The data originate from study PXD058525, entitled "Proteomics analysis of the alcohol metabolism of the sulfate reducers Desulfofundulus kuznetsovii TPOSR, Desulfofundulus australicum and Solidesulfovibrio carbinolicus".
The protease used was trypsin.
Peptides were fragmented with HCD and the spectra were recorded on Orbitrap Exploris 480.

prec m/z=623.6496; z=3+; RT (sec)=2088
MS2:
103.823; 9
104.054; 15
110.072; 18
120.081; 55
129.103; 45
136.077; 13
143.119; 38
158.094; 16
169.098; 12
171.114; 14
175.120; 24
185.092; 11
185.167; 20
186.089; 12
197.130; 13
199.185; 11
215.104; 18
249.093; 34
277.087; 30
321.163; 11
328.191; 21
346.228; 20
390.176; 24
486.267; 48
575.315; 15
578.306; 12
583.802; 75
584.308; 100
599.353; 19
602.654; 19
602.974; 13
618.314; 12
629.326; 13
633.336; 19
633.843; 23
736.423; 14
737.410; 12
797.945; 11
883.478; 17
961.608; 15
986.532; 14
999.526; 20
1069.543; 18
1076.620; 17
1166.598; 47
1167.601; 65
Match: M[+15.9949]EIDVVPADFHLPVDR
Chance of being right: 0.99
PTMs: oxidation on M1; Monoisotopic mass: 1867.9138 Da; Precursor error: +7.0 ppm; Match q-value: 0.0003; Neutral mass: 1867.927 Da; Stretches of unproven order: M1-E2, D4-V5, A8-D9, F10-H11, P13-D15
What each peak is:
m/z 104.054: M immonium
m/z 110.072: H immonium
m/z 120.081: F immonium
m/z 158.094: y1-17
m/z 169.098: internal PA
m/z 175.120: y1
m/z 197.130: internal VP
m/z 215.104: internal DV
m/z 249.093: a2
m/z 277.087: b2
m/z 390.176: b3
m/z 486.267: y4
m/z 583.802: y10^2
m/z 584.308: y10^2 isotope
m/z 599.353: y5
m/z 633.336: y11^2
m/z 883.478: y7
m/z 1069.543: y9
m/z 1166.598: y10
m/z 1167.601: y10 isotope